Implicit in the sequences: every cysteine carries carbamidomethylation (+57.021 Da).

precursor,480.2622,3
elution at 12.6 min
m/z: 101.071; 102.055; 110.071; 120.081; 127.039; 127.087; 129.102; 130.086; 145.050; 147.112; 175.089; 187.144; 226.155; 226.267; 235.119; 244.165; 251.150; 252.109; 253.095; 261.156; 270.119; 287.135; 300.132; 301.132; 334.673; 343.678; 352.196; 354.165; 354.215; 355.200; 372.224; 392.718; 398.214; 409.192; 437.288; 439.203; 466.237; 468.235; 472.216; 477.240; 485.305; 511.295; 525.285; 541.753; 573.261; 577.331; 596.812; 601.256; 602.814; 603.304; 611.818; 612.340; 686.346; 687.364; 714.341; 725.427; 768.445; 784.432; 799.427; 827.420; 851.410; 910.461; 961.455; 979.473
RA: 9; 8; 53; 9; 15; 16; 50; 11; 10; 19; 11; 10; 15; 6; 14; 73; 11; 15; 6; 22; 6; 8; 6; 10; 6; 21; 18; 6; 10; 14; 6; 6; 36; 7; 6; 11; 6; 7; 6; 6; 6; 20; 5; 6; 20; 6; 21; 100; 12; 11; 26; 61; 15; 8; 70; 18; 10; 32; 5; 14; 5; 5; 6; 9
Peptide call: ADREEILTLHNK
Confidence: high
Chemical formula: C61H103N19O21 | Precursor error: +5.0 ppm | Matched intensity: 56% | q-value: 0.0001
Explained peaks:
102.055 → Imm-E
110.071 → Imm-H
129.102 → y1-H2O
130.086 → y1-NH3
147.112 → y1
251.150 → internal LH
252.109 → internal HN
261.156 → y2
301.132 → b5++
352.196 → internal TLH
354.215 → y6-H2O++
398.214 → y3
466.237 → internal TLHN
472.216 → b4
511.295 → y4
573.261 → a5
601.256 → b5
612.340 → y5
686.346 → a6
714.341 → b6
725.427 → y6
799.427 → a7
827.420 → b7
910.461 → b8-H2O

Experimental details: Digested with trypsin. The mass spectrometer was Orbitrap Exploris 480.